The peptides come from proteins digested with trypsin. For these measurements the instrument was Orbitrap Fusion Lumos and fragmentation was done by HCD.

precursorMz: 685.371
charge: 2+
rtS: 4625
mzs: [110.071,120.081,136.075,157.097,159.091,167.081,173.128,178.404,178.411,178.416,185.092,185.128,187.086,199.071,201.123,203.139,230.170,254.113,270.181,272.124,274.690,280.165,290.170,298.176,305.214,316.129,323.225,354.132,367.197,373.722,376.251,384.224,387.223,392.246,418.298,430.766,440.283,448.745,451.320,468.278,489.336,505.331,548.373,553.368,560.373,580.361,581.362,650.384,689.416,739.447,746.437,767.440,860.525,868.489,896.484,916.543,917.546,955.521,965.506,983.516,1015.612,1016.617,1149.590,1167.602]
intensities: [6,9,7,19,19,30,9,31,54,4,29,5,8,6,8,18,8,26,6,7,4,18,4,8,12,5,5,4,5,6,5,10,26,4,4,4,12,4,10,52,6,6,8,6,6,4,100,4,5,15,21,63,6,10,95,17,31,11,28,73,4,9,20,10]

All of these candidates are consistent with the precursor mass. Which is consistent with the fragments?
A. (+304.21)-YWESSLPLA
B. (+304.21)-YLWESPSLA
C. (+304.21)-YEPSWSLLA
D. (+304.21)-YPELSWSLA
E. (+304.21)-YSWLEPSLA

B = (+304.21)-YLWESPSLA. Matched b and y ions: 3 for A, 9 for B, 3 for C, 4 for D and 6 for E.

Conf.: almost certain
Peak labels:
136.075	Y immonium
157.097	SP-CO internal
159.091	W immonium
167.081	SP-H2O internal
173.128	SL-CO internal
185.092	SP internal
185.128	y2-H2O
201.123	SL internal
203.139	y2
254.113	SPS-H2O internal
272.124	SPS internal
280.165	PSL-H2O internal
290.170	y3
298.176	PSL internal
305.214	intact tag
316.129	WE internal
387.223	y4
440.283	a1
468.278	b1
553.368	a2
581.362	b2
739.447	a3
767.440	b3
868.489	a4
896.484	b4
955.521	a5
965.506	b5-H2O
983.516	b5
1149.590	b7-H2O
1167.602	b7